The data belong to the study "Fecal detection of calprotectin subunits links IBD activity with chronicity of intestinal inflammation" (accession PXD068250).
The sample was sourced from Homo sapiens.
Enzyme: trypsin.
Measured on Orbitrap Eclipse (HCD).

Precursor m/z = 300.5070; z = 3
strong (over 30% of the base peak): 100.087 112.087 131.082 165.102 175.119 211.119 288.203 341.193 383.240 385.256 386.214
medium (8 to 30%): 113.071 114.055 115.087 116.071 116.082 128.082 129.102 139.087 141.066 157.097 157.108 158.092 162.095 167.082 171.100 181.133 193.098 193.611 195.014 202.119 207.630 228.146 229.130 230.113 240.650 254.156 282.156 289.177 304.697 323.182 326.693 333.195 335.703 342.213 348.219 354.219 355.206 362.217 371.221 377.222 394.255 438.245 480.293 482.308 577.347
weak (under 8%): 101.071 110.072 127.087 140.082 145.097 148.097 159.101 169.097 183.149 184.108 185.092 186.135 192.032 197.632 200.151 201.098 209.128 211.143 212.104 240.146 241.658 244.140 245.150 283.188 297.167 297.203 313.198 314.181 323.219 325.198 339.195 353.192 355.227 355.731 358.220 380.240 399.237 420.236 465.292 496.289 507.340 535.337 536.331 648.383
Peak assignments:
y1 +R	175.119
y3++ +LE	209.128
y5++ +RP	335.703
b2 +TQ	230.113
b3 +R	386.214
b3++	193.611
y1-H2O	157.108
y1-NH3	158.092
y3-H2O	399.237
y4-H2O	496.289
b2-H2O	212.104
a2	202.119
a3	358.220
imm(Q)	101.071
imm(R-NH3)	112.087
ID: TQRPLER (confidence 0.60)
Precursor neutral mass: 898.499 Da